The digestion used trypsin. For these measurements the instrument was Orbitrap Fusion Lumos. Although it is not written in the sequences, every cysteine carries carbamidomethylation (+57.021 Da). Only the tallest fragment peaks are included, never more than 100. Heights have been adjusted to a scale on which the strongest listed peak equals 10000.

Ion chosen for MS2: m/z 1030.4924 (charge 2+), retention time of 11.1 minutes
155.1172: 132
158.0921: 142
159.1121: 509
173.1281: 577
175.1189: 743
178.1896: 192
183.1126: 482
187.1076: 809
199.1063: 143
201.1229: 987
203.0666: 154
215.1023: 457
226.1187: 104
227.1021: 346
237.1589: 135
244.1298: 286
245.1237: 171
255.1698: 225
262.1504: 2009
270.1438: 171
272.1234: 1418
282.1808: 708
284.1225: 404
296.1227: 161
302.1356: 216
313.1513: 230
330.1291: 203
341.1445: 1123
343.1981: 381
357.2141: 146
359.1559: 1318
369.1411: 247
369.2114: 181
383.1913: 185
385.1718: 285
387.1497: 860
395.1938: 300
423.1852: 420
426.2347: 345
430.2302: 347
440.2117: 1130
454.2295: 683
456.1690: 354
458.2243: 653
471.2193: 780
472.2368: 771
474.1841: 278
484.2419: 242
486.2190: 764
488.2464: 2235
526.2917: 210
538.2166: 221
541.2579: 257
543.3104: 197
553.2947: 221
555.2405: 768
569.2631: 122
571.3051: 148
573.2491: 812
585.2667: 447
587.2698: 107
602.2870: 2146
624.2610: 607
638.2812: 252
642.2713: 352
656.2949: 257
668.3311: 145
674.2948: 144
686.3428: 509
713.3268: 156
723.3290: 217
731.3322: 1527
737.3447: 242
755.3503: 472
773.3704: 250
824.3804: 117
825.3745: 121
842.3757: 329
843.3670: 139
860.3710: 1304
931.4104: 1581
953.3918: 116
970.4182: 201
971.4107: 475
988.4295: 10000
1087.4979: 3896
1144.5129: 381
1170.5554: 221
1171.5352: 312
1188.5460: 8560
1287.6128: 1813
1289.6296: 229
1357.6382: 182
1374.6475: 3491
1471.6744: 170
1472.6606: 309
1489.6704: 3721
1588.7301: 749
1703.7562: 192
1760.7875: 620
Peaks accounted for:
175.12  y1
262.15  y2
488.25  y4
602.29  y5
731.33  y6
860.37  y7
931.41  y8
988.43  y9
1087.50  y10
1188.55  y11
1287.61  y12
1374.65  y13
1489.67  y14
1588.73  y15
1703.76  y16
1760.79  y17
201.12  b2
357.21  b4
472.24  b5
571.31  b6
773.37  b8
158.09  y1-17
245.12  y2-17
471.22  y4-17
585.27  y5-17
713.33  y6-18
970.42  y9-18
971.41  y9-17
1471.67  y14-18
1472.66  y14-17
183.11  b2-18
282.18  b3-18
454.23  b5-18
553.29  b6-18
755.35  b8-18
173.13  a2
543.31  a6
159.11  internal SV-28
187.11  internal SV
199.11  internal PE-28
203.07  internal DS
215.10  internal DV
226.12  internal SVG-18
227.10  internal PE
244.13  internal SVG
272.12  internal VGD
284.12  internal VDS-18
302.14  internal VDS
330.13  internal DVD
341.14  internal ENP
359.16  internal SVGD
387.15  internal GDVD
Likeliest peptide: ISVGDVDSVTVGAEENPESR
Probability: 99%
PTMs: none | Mass error: -0.2 ppm | Bond coverage: 17 of 19 | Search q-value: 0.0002 | Observed mass: 2058.970 Da